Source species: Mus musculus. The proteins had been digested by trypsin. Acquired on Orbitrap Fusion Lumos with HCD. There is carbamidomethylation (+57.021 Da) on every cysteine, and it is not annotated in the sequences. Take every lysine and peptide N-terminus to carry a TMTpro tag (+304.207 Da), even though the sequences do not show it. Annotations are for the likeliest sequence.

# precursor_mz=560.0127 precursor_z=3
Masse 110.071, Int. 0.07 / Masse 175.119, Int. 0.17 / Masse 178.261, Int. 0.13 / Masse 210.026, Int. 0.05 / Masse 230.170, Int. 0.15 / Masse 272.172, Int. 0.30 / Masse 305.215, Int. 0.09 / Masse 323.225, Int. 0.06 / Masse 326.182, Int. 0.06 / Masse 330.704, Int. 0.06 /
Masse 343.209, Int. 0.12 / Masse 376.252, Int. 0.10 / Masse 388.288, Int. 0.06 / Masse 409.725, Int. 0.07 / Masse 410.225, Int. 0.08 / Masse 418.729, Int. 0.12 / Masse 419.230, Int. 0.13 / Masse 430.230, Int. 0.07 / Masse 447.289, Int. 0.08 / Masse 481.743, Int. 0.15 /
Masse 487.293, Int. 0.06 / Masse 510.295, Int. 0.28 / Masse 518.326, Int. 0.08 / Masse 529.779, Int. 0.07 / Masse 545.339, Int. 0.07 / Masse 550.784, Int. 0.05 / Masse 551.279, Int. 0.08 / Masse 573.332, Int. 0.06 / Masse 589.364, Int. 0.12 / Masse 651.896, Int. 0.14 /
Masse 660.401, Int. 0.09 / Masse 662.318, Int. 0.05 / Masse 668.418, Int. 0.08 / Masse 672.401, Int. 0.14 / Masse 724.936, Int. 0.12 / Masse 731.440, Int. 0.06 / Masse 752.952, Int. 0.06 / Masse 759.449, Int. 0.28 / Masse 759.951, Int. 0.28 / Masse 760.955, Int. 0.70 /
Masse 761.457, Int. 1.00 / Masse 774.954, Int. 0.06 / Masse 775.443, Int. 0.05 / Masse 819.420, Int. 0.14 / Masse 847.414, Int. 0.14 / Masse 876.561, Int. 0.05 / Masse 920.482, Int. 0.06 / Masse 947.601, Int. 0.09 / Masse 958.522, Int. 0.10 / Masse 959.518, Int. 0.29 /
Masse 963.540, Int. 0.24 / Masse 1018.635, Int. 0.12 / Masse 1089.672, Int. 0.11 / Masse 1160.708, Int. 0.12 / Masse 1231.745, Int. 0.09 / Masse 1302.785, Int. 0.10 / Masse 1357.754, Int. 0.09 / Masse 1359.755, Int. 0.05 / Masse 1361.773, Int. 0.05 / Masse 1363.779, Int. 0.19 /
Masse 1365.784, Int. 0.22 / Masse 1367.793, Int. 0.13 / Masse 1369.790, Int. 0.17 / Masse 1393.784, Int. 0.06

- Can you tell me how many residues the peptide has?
  The peptide is 12 residues long.

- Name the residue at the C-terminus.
  R (arginine).

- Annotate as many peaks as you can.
  y1: 175.12
y3: 343.21
y5: 876.56
y6: 947.60
y7: 1018.64
y8: 1089.67
y8++: 545.34
y9: 1160.71
y10: 1231.75
y11: 1302.79
y11++: 651.90
b1: 376.25
b2: 447.29
b3: 518.33
b4: 589.36
b5: 660.40
b6: 731.44
b9++: 668.42
y3-NH3: 326.18
cleaved tag: 305.22

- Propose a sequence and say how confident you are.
  AAAAAAATKPAR (prob. 0.99)

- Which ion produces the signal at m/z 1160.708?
  That peak, m/z 1160.708, is y9: the last 9 residues (AAAATKPAR), charge 1+.